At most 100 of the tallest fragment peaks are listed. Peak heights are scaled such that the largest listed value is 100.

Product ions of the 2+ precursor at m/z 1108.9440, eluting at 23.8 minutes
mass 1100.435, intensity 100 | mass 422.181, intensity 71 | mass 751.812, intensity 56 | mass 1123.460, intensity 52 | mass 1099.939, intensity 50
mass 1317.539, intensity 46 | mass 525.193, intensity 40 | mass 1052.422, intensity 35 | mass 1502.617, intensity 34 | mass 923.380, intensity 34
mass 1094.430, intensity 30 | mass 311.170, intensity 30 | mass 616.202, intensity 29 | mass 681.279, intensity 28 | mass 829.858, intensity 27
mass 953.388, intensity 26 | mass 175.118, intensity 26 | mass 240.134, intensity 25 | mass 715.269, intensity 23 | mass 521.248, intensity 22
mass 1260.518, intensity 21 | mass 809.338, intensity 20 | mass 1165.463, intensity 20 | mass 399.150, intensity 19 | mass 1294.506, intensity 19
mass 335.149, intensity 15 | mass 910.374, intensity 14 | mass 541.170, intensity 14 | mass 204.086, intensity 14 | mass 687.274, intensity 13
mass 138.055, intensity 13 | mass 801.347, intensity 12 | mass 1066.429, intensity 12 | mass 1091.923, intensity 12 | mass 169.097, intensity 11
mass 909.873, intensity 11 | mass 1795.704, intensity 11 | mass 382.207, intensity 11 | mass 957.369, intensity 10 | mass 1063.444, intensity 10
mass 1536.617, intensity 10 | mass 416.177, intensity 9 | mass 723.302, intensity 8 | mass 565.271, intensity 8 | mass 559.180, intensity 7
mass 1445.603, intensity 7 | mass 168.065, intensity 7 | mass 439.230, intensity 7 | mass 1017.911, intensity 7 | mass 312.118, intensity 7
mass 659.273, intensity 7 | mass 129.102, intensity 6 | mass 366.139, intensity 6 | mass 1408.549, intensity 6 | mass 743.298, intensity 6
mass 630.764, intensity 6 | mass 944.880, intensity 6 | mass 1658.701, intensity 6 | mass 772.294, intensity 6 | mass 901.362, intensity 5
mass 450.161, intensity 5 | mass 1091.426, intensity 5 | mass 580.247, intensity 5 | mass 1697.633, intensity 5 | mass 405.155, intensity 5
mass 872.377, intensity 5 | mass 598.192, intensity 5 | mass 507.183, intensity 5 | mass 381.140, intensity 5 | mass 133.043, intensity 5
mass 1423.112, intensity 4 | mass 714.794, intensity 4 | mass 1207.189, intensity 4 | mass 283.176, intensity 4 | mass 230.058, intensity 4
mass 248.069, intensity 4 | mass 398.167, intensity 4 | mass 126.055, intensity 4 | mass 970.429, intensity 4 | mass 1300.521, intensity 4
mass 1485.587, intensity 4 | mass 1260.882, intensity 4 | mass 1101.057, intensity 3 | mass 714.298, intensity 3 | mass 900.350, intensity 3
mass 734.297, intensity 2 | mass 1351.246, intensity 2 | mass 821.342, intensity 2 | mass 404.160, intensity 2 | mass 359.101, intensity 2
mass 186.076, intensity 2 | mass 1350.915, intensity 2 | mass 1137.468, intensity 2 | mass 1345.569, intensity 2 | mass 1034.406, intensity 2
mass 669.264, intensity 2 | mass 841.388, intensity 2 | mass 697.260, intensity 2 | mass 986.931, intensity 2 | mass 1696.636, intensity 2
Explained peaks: 175.12 (y1), 335.15 (y2), 422.18 (y3), 521.25 (y4), 681.28 (y5), 809.34 (y6), 923.38 (y7), 1052.42 (y8), 1123.46 (y9), 1260.52 (y10), 630.76 (y10^2), 1317.54 (y11), 659.27 (y11^2), 1445.60 (y12), 723.30 (y12^2), 1502.62 (y13), 751.81 (y13^2), 801.35 (y14^2), 1658.70 (y15), 829.86 (y15^2), 909.87 (y16^2), 953.39 (y17^2), 1017.91 (y18^2), 312.12 (b3), 399.15 (b4), 559.18 (b5), 616.20 (b6), 715.27 (b7), 772.29 (b8), 900.35 (b9), 957.37 (b10), 1094.43 (b11), 1165.46 (b12), 1294.51 (b13), 1408.55 (b14), 1536.62 (b15), 1696.64 (b16), 1795.70 (b17), 405.16 (y3-17), 1034.41 (y8-18), 1300.52 (y11-17), 714.30 (y12-18^2), 714.79 (y12-17^2), 1485.59 (y13-17), 743.30 (y13-17^2), 821.34 (y15-17^2), 901.36 (y16-17^2), 944.88 (y17-17^2), 381.14 (b4-18), 541.17 (b5-18), 598.19 (b6-18), 697.26 (b7-18), 687.27 (a7), 1066.43 (a11), 1137.47 (a12), 1099.94 (p-18^2), 1100.44 (p-17^2), 230.06 (int SC[+57.0215]-18), 248.07 (int SC[+57.0215]), 404.16 (int SC[+57.0215]GV), 133.04 (imm(C(cam))), 910.37 (y16^2 M+1)
Assignment: [-17.0265]-QAESC[+57.0215]GVGQGHAENQC[+57.0215]VSC[+57.0215]R, 99%
PTMs: cyclisation to pyroglutamate on the N-terminus, carbamidomethylation on C5, carbamidomethylation on C16 and carbamidomethylation on C19
Theoretical neutral mass: 2215.8793 Da
Bond coverage: 18 of 19
Protein match: Signal peptide, CUB and EGF-like domain-containing protein 2 (SCUBE2, Q9NQ36)
Location: 623-642
Observed mass: 2215.873 Da
Order not fixed by the main ion series: Q1-A2

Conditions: Sample source (organism): Homo sapiens. Conditions of this sample: method: strong cation exchange fractionation; extract: strong cation exchange peptide fraction; fraction: SCX fraction 4. Proteolytic enzyme: trypsin. The fragments were produced by HCD.